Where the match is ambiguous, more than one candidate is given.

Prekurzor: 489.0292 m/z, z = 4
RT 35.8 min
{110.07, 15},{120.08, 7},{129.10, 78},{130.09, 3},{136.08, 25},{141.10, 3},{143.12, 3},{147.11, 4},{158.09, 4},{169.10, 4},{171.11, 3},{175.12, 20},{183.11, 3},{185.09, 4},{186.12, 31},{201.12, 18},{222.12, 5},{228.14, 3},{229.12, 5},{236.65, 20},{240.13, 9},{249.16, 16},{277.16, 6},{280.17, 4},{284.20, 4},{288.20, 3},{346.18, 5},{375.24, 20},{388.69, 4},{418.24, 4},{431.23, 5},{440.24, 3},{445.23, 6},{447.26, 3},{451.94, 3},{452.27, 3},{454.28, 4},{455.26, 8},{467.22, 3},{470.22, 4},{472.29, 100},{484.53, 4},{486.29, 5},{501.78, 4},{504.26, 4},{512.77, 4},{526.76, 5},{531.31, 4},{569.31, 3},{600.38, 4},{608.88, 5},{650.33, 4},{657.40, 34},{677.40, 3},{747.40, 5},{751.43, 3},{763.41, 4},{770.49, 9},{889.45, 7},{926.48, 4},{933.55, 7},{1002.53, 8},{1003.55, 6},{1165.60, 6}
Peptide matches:
1. Q[+0.9840]KNVEHGIIYIGKPSLR, probability 75%
2. QKN[+0.9840]VEHGIIYIGKPSLR, probability 25%
The fragments leave the site open.
From protein: Calcium uptake protein 2, mitochondrial (MICU2, Q8IYU8); Residues: 70-86; Taxon: Homo sapiens; Observed mass: 1952.088 Da
Labelled peaks for the leading candidate: 472.29: y4, 657.40: y6, 186.12: internal GK, 136.08: imm. Y, 175.12: y1, 236.65: y4++, 375.24: y3, 201.12: internal SL, 249.16: internal IY-CO, 110.07: imm. H, 770.49: y7, 240.13: b2-H2O, 1002.53: b9-H2O, 455.26: y4-NH3, 933.55: y8, 889.45: b8-H2O, 1165.60: b10-H2O, 277.16: internal IY, 445.23: b8-H2O++, 229.12: internal VE, 608.88: y11++, 501.78: b9-H2O++, 484.53: parent-H2O++++, 454.28: y4-H2O, 600.38: y5, 284.20: internal GII, 388.69: b7-H2O++, 185.09: internal PS, 158.09: y1-NH3, 288.20: y2, 677.40: y12++, 183.11: internal SL-H2O, 447.26: internal GIIY, 452.27: y12+++ isotope, 171.11: internal GI, 143.12: internal GI-CO, 451.94: y12+++, 228.14: y4-NH3++

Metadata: Sample: Homo sapiens. Peptide fragmentation: HCD.